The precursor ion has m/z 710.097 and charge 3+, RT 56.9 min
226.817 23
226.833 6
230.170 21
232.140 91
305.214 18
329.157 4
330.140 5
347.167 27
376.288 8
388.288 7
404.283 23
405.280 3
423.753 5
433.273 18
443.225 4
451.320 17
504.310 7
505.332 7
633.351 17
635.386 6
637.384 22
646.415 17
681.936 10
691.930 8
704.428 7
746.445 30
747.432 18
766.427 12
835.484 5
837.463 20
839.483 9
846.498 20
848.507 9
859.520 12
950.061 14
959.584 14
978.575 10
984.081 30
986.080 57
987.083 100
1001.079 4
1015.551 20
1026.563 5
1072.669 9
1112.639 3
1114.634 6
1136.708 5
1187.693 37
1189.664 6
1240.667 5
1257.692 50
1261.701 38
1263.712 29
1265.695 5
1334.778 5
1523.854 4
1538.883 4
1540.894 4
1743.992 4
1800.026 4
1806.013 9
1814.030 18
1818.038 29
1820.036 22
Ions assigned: 451.320 -> y(1) | 637.384 -> y(3) | 766.427 -> y(4) | 837.463 -> y(5) | 635.386 -> y(6)++ | 691.930 -> y(7)++ | 848.507 -> y(10)++ | 433.273 -> b(1) | 504.310 -> b(2) | 633.351 -> b(3) | 859.520 -> b(5) | 646.415 -> b(6)++ | 681.936 -> b(7)++ | 839.483 -> b(10)++ | 405.280 -> a(1) | 704.428 -> precursor-NH3+++ | 305.214 -> tag ion
Proposed peptides:
#1 [TMTpro]-QAEILK[TMTpro]AEGEK[TMTpro], 0.99
Modifications: a TMTpro tag on the N-terminus, a TMTpro tag on K6 and a TMTpro tag on K11; Calculated mass: 2127.2721 Da; Backbone bonds with an ion: 9 of 10; Precursor neutral mass: 2127.269 Da

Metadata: Protein digestion was performed with trypsin. Acquired on Orbitrap Fusion Lumos.